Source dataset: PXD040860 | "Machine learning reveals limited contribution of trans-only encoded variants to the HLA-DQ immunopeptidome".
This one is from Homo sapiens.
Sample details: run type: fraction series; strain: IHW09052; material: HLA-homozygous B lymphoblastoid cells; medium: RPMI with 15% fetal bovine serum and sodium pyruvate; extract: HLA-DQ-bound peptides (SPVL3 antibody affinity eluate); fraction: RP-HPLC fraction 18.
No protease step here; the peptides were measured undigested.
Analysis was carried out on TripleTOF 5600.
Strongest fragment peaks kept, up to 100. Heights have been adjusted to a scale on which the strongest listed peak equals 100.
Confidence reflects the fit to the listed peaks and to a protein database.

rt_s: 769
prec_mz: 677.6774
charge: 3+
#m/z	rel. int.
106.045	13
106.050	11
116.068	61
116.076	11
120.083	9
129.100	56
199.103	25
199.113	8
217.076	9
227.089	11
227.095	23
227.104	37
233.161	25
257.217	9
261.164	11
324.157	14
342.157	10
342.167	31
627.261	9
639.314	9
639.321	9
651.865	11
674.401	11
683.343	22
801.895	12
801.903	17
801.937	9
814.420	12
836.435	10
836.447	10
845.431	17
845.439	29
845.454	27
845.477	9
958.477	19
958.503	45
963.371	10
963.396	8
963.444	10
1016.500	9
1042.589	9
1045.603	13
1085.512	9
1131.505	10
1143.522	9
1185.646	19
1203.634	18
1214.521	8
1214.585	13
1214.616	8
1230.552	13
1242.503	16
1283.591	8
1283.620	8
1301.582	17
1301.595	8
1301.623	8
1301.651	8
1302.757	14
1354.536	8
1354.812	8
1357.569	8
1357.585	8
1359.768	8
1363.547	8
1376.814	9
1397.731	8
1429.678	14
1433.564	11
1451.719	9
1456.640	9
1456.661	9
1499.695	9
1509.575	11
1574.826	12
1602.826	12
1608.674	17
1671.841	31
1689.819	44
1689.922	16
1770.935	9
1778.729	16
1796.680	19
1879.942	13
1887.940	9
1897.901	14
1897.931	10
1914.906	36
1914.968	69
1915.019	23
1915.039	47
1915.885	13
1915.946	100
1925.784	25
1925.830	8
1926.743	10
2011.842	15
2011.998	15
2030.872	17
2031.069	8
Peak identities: y1 (116.068), y3 (342.167), y13 (1357.585), b2 (261.164), b6 (674.401), b9 (1045.603), b11 (1203.634), b12 (1302.757), b12²⁺ (651.865), b13 (1359.768), b15 (1602.826), b15²⁺ (801.903), b16 (1689.819), b16²⁺ (845.431), b18 (1915.946), b18²⁺ (958.477), y2-H2O (227.104), y3-H2O (324.157), b11-H2O (1185.646), b16-H2O (1671.841), b16-H2O²⁺ (836.435), b18-H2O (1897.931), a2 (233.161), a15 (1574.826), a18 (1887.940), imm(F) (120.083)
Candidate: FLKAVDTNRASVGQDSPEP
Chance of being right: 99%
Mods: none
Error: +1.7 ppm
From protein: Plexin domain-containing protein 2 (PLXDC2, Q6UX71)
Protein positions: 71-89
Organism: Homo sapiens
Stretches of unproven order: F1-L2, K3-D6, T7-R9, A10-S11, Q14-D15, P17-E18